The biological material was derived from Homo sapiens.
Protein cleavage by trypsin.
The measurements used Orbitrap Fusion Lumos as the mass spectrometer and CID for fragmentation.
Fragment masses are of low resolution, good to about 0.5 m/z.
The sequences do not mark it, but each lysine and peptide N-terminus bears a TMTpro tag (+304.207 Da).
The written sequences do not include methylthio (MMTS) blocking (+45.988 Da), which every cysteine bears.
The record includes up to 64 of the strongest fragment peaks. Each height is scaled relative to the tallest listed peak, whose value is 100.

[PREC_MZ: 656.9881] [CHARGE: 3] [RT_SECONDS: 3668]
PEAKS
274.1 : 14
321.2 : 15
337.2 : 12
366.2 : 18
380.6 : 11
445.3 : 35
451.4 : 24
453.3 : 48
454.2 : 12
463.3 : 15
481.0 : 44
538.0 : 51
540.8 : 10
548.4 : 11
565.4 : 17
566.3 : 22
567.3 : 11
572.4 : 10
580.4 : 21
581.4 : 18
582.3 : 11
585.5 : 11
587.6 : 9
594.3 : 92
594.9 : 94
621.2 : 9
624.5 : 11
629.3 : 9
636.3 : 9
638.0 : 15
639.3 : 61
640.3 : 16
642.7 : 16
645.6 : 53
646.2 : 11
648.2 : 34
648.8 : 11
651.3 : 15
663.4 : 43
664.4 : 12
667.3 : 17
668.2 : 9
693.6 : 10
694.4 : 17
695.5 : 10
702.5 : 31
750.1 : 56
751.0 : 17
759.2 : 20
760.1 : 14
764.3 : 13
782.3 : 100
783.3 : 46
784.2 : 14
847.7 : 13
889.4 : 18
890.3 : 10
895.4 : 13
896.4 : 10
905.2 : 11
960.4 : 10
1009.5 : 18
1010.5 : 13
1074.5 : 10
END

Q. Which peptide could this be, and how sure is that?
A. ENDPEANIDTIYDR
Confidence: 99%

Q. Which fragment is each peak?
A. y6 (782.3); b8(2+) (594.3); b11-H2O(2+) (750.1); b7(2+) (538.0); y3 (453.3); y6 M+1 (783.3); b3 (663.4); b5(2+) (445.3); b10(2+) (702.5); y4 (566.3); y8 (1009.5); b5 (889.4); y5 (667.3); y7 (895.4); y8 M+1 (1010.5); y3 M+1 (454.2); b3 M+1 (664.4); b2 or y4-H2O (548.4); b7 (1074.5); y9(2+) (540.8); b5 M+1 (890.3); b6 (960.4); y5 M+1 (668.2)

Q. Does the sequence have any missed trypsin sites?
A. It has none.

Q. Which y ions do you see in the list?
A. y3, y4, y5, y6, y7, y8 and y9.